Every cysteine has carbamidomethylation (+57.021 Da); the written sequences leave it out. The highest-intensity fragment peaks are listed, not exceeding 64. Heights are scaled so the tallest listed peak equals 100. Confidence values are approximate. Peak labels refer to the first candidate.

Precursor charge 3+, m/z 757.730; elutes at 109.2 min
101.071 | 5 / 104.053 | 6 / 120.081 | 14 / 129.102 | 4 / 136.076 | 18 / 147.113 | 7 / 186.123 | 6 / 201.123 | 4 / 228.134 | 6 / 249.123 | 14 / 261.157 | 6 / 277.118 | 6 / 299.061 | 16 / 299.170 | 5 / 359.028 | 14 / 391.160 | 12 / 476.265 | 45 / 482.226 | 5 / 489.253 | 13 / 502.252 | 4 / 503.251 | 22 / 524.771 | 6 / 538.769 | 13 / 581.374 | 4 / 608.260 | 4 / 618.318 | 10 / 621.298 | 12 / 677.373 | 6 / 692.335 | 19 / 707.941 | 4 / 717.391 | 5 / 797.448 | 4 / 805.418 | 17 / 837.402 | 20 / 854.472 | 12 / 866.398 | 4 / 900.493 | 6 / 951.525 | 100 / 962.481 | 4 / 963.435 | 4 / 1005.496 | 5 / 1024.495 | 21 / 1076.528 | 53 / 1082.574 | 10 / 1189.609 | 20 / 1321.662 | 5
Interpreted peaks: y9 (951.525) | b11 (1076.528) | y9++ (476.265) | b10++ (503.251) | b12 (1189.609) | b8 (837.402) | b11++ (538.769) | y8 (854.472) | PGSEHL internal (621.298) | y10 (1082.574) | y1 (147.113) | b7 (677.373) | M immonium (104.053) | b2 (228.134) | b3 (299.170) | b10 (1005.496) | y7 (797.448) | y5 (581.374) | y1-H2O (129.102)
Best hit: INAVAHACPAALMPGSEHLALK, secure, 99%
Modified residues: only the fixed ones
Backbone bonds with an ion: 12 of 21
Observed mass: 2270.168 Da
Stretches of unproven order: I1-N2, V4-A7, P9-A10, S16-E17, H18-L21

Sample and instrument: Sample details: organism: microbial mat metagenome (Epsilon- and Gammaproteobacteria); material: filamentous microbial biofilm; setting: shallow-water marine gas vent, about 3 m depth; extract: total protein, Laemmli buffer and urea, in-gel trypsin digest; method: label-free nanoLC-MS/MS, C18, Q Exactive HF, data-dependent acquisition. Digestion enzyme: trypsin.